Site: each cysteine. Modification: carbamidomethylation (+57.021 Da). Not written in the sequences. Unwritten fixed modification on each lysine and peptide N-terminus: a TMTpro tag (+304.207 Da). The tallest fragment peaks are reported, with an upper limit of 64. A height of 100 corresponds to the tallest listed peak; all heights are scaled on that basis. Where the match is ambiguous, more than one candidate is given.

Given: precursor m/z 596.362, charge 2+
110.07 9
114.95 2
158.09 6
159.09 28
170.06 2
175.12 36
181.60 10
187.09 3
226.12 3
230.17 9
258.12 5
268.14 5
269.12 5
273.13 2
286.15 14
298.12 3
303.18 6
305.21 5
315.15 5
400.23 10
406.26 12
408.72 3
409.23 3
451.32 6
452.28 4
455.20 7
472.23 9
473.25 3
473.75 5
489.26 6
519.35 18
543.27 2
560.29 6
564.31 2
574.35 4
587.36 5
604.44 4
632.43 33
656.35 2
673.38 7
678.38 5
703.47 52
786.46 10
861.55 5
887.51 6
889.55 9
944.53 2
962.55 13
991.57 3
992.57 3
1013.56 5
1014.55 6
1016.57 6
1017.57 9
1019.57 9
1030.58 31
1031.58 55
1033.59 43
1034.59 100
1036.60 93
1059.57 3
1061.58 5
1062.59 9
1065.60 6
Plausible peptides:
* TLLAWQR: near certain, 99%
PTMs: only the fixed ones
Molecular formula: C49[13C]7H91N13[15N]2O13
Calculated mass: 1190.7096 Da
Intensity explained: 34%
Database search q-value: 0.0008
Protein: Phospholipase B-like 1 (Plbd1, Q8VCI0)
Taxon: Mus musculus
Observed mass: 1190.709 Da
Order not shown by the fragments: none
Interpreted peaks:
175.12,y_1+
303.18,y_2+
489.26,y_3+
560.29,y_4+
673.38,y_5+
786.46,y_6+
406.26,b_1+
519.35,b_2+
632.43,b_3+
703.47,b_4+
889.55,b_5+
158.09,y_1-NH3+
286.15,y_2-NH3+
472.23,y_3-NH3+
543.27,y_4-NH3+
656.35,y_5-NH3+
604.44,a_3+
861.55,a_5+
587.36,p-H2O++
159.09,immonium W
305.21,cleaved tag

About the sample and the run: Derived from Mus musculus. A TMTpro 16-plex reference sample built from liver proteomes of eight genetically divergent mouse strains serves as a standard to measure reporter-ion interference, using peptides carrying strain-specific missense variants. The same mixed standard was injected in triplicate with three acquisition methods (high-resolution MS2, SPS-MS3, real-time-search MS3), each with and without FAIMS ion mobility. Recorded for this sample: material: liver; mixed channels: liver from 8 mouse strains (129S1/SvImJ, A/J, C57BL/6J, CAST/EiJ, NOD/ShiLtJ, NZO/HlLtJ, PWK/PhJ, WSB/EiJ). Proteins were subjected to digestion with trypsin. Acquired on Orbitrap Eclipse with HCD.